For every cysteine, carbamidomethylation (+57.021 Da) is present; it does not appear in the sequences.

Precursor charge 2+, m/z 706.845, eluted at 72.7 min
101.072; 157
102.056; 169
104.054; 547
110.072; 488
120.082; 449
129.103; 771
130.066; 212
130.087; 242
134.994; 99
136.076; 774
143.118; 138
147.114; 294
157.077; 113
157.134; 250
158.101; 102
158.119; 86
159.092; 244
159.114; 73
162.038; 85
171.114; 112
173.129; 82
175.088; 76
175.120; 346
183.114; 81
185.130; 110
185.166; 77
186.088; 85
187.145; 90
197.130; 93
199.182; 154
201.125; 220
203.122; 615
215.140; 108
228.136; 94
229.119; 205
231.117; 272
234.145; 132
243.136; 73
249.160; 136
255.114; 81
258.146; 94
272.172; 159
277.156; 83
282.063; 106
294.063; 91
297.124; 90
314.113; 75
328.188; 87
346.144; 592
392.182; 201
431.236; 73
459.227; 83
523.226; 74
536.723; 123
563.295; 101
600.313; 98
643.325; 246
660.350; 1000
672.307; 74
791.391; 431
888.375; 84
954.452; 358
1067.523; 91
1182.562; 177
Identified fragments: 175.12 y1; 563.30 y4; 660.35 y5; 791.39 y6; 954.45 y7; 1182.56 y9; 231.12 b2; 346.14 b3; 459.23 b4; 643.33 y5-NH3; 203.12 a2; 431.24 a4; 201.13 int. DL-CO; 229.12 int. DL; 249.16 int. LY-CO; 277.16 int. LY; 328.19 int. VDL; 392.18 int. DLY; 523.23 int. DLYM; 101.07 imm Q; 104.05 imm M; 136.08 imm Y
Best match: MVDLYMPPQYR (0.99)
PTMs: none
Formula: C64H97N15O17S2
Theoretical neutral mass: 1411.6628 Da
Matched intensity: 52%
Backbone bonds with an ion: 7 of 10
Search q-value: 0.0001
Source protein: Cytochrome c biogenesis protein (KsCSTR_15050, Q1Q1G8)
Precursor neutral mass: 1411.675 Da

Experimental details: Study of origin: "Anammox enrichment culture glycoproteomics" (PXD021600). The study covers Candidatus Kuenenia stuttgartensis and Candidatus Brocadia sapporoensis. Sample conditions: material: enrichment culture biomass. The peptides result from digestion with trypsin. Instrument = Q Exactive; fragmentation = HCD.